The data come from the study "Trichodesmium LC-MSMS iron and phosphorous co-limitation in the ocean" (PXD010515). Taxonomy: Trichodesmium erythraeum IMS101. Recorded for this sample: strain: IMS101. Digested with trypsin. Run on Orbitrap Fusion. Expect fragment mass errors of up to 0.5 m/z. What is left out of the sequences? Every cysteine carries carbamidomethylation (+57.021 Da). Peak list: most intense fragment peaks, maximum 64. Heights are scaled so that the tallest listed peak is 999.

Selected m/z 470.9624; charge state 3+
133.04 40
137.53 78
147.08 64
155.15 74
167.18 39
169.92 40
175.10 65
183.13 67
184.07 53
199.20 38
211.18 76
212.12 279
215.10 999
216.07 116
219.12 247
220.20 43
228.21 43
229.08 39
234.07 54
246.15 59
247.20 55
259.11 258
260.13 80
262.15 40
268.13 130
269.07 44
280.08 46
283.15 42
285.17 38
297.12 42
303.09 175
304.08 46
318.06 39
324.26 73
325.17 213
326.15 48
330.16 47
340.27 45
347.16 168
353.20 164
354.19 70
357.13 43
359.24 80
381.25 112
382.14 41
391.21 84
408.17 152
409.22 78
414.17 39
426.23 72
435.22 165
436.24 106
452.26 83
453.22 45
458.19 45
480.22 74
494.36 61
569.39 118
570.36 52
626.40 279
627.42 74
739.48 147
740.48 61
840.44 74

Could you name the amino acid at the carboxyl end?
It is lysine (K).

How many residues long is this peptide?
Residue count: 13.

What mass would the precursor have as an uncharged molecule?
1409.865 Da, found by subtracting 1.00728 from the m/z and multiplying the difference by 3.

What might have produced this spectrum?
FVPNITIGPLIVK - very strong, 99%

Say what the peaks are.
- 147.08: y1
- 219.12: a2
- 246.15: y2
- 359.24: y3
- 458.19: b4
- 569.39: y5
- 570.36: y5 13C
- 626.40: y6
- 627.42: y6 13C
- 739.48: y7
- 740.48: y7 13C
- 840.44: y8

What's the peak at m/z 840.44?
m/z 840.44, ion y8, the last 8 residues (TIGPLIVK), charge 1+.